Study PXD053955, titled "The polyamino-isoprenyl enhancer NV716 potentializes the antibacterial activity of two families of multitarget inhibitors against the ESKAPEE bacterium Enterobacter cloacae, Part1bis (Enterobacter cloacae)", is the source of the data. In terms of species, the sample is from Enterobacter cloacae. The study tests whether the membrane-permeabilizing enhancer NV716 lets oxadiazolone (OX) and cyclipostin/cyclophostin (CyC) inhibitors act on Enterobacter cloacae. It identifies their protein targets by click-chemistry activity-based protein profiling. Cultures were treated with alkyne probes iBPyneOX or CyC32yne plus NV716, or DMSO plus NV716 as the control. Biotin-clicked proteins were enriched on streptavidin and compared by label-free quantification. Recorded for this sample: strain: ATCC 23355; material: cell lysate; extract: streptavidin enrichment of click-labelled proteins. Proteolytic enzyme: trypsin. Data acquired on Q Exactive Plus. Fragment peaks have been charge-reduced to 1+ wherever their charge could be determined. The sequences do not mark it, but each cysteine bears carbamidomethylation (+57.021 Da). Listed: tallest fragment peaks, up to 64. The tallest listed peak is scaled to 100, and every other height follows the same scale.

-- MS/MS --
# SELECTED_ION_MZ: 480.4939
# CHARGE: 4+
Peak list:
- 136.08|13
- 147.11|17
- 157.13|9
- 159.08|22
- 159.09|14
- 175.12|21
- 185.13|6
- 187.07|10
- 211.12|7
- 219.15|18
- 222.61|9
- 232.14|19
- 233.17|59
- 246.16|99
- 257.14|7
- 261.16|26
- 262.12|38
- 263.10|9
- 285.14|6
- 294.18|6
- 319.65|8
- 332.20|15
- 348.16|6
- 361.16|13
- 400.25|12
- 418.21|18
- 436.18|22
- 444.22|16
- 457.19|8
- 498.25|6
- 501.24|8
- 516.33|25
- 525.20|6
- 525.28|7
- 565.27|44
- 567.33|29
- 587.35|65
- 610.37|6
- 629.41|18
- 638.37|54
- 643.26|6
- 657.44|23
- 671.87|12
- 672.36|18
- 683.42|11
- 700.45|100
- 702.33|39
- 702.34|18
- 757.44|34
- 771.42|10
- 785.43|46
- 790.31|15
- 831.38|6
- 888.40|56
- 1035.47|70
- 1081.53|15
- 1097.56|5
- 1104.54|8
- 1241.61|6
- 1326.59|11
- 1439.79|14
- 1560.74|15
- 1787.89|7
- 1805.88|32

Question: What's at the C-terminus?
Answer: R (arginine).

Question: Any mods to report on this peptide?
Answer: No, there is none to report.

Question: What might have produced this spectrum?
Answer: IARPEAFVFGEHFGDAR
ID confidence: 99%

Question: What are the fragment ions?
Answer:
157.13,a2+
159.08,int GE-CO
175.12,y1+
185.13,b2+
187.07,int GE
246.16,y2+
257.14,int HF-CO
285.14,int HF
348.16,int EAF
418.21,y4+
457.19,int HFGD
565.27,y5+
567.33,b5+
610.37,a6+
638.37,b6+
702.33,y6+
757.44,a7+
785.43,b7+
831.38,y7+
888.40,y8+
1035.47,y9+
1560.74,y14-H2O+
1787.89,y16-H2O+
1805.88,y16+

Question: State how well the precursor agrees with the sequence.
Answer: Using the theoretical m/z of 480.4944, one obtains an error of -1.1 ppm.

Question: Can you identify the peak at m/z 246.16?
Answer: Peak m/z 246.16 -> y2+: the last 2 residues (AR), charge 1+.